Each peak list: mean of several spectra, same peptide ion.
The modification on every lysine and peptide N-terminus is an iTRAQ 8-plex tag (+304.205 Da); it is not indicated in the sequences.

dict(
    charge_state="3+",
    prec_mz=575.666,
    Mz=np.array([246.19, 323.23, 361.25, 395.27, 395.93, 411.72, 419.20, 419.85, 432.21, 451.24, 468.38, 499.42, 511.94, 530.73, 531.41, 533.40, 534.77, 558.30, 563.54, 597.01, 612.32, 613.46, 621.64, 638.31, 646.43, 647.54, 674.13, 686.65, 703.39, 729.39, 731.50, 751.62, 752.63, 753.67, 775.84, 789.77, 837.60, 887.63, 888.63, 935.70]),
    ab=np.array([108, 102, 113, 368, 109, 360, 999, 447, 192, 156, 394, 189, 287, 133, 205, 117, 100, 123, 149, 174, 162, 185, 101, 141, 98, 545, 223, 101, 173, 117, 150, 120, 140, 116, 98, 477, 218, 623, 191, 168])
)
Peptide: YIGLVATGITADAR
Match probability: 0.99
Calculated mass: 1723.9775 Da | Matched intensity: 35% | Bonds covered: 10 of 13 | From protein: Proteasome subunit alpha type-6-A (PAA1, O81146) | Residues: 75-88 | Species: Arabidopsis thaliana | Order taken from the database: I2-G3, V5-T7
Peaks accounted for:
647.54  b10++
468.38  b1
511.94  b7++
674.13  b11-H2O++
531.41  b8-H2O++
432.21  y4
597.01  b9++
703.39  y7
731.50  b12-H2O++
638.31  b3
751.62  b4
533.40  y5
361.25  y3
246.19  y2
646.43  y6
775.84  b13++

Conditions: This one is from Arabidopsis thaliana. The technique used to fragment the peptides was CID. Fragment masses are of low resolution, good to about 0.5 m/z.